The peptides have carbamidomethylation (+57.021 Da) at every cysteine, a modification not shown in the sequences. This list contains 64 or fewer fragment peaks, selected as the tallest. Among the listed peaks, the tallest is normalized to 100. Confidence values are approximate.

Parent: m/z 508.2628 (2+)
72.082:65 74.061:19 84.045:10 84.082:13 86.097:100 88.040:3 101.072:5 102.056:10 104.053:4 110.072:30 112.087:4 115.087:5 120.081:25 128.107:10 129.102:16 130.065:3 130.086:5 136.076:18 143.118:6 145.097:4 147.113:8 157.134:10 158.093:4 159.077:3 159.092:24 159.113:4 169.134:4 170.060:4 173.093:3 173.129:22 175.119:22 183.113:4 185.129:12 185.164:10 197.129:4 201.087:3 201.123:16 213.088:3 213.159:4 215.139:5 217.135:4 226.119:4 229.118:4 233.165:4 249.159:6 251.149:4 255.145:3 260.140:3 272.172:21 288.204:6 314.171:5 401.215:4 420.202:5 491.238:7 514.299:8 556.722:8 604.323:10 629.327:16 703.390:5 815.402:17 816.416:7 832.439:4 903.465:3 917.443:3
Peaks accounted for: y1 +R (175.119), y2 +P (272.172), y3 +E (401.215), y4 +L (514.299), y5 +D (629.327), y6 +W (815.402), b2 +VT (201.123), y1-NH3 (158.093), y2-NH3 (255.145), b2-H2O (183.113), a2 (173.129), int DL (229.118), imm V (72.082), imm T (74.061), imm E-H2O (84.045), imm L/I (86.097), imm D (88.040), imm E (102.056), imm R-NH3 (112.087), imm W (159.092)
Peptide: VTWDLEPR - 99%
Formula: C46H70N12O14
Calculated monoisotopic mass: 1014.5134 Da
Precursor error: -2.4 ppm
Matched intensity: 55%
Cleavages seen: 6 of 7
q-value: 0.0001
Source protein: Pyruvate dehydrogenase E1 component subunit alpha (pdhA, Q1D8Y8)
Position in protein: 368-375
Observed mass: 1014.511 Da
Order not fixed by the main ion series: V1-T2

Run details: The sample is from Myxococcus xanthus DK 1622. Cells lysed in 2% SLS at 95 °C, reduced (TCEP), alkylated (iodoacetamide), acetone precipitated, trypsin digested, C18 desalted; nanoLC C18 120 min gradient on Q Exactive Plus, data-dependent MS/MS, label-free quantification (iBAQ). The sample: strain: DK1622 derivative. Protein cleavage by trypsin.